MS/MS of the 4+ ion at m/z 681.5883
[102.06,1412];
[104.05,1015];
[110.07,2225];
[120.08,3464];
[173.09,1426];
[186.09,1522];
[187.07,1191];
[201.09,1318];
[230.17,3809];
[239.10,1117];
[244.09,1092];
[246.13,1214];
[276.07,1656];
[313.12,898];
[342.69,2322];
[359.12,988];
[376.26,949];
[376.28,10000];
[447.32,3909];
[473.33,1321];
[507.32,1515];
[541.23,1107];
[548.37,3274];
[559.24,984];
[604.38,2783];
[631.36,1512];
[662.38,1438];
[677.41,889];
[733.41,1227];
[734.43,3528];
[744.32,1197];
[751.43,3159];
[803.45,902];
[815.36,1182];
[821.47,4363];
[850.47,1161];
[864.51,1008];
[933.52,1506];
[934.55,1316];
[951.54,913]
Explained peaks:
376.28 y1+
447.32 y2+
548.37 y3+
677.41 y4+
734.43 y5+
821.47 y6+
934.55 y7+
201.09 b2+
559.24 b6+
744.32 b8+
815.36 b9+
803.45 y6-H2O+
541.23 b6-H2O+
173.09 a2+
186.09 int. AN
187.07 int. EG
244.09 int. DGA
276.07 int. DC[Carbamidomethyl]
359.12 int. DGAD
102.06 immonium E
104.05 immonium M
230.17 tag ion
Proposed peptide: AEGSDVANAVLDGADC[Carbamidomethyl]IMLSGETAK[TMT6plex] (0.90)
Mods: carbamidomethylation on C16 and a TMT 6/10/11-plex tag on K25
Molecular formula: C109[13C]4H188N29[15N]O43S2
Share of listed intensity explained: 62%
Backbone bonds with an ion: 11 of 24
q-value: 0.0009
Observed mass: 2722.324 Da

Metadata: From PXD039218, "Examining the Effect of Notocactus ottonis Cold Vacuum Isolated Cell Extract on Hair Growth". Skin proteins extracted, FASP trypsin digestion, TMT 10-plex labelling, basic pH reversed-phase stage-tip fractionation into 12 fractions, LC-MS/MS on Q Exactive. Sample details: organism: Mus musculus; material: skin; treatment: vehicle (propylene glycol, ethanol, water); time: 1 week; fraction: 4. The protein sample was treated with trypsin for digestion. Tandem mass spectra were obtained on Q Exactive by means of HCD fragmentation.